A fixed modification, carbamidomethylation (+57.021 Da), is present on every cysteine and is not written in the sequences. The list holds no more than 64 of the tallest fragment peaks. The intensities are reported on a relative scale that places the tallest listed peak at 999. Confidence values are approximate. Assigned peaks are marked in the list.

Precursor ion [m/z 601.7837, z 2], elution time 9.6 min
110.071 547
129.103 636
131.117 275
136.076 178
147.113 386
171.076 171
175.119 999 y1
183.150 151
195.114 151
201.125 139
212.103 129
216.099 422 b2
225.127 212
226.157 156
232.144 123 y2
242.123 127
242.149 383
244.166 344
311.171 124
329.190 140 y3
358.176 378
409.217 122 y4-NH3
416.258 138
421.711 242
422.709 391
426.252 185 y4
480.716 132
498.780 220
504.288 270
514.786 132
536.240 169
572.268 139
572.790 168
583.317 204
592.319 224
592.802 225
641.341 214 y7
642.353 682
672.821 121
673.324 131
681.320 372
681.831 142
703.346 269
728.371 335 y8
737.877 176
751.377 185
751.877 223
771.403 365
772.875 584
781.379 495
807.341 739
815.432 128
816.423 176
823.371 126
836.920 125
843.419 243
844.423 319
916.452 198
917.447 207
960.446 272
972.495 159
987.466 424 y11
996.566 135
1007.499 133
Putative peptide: SQAGMSSGAPPGR - near certain
PTMs: none
Calculated mass: 1201.5510 Da
Intensity explained: 18%
Backbone bonds with an ion: 7 of 12
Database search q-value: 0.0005
From protein: Nuclear mitotic apparatus protein 1 (NUMA1, A0ABI0P0E9)
Protein's organism: Bos taurus
Neutral mass: 1201.553 Da

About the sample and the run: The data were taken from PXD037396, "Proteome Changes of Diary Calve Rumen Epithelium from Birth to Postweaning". Sample organism: Bos taurus. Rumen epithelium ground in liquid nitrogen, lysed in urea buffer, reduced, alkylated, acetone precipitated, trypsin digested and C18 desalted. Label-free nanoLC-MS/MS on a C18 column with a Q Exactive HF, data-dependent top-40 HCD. Sample conditions: strain: Holstein; material: rumen epithelium. Peptides were produced with trypsin as the protease. Peptides were fragmented with HCD and the spectra were recorded on Q Exactive HF.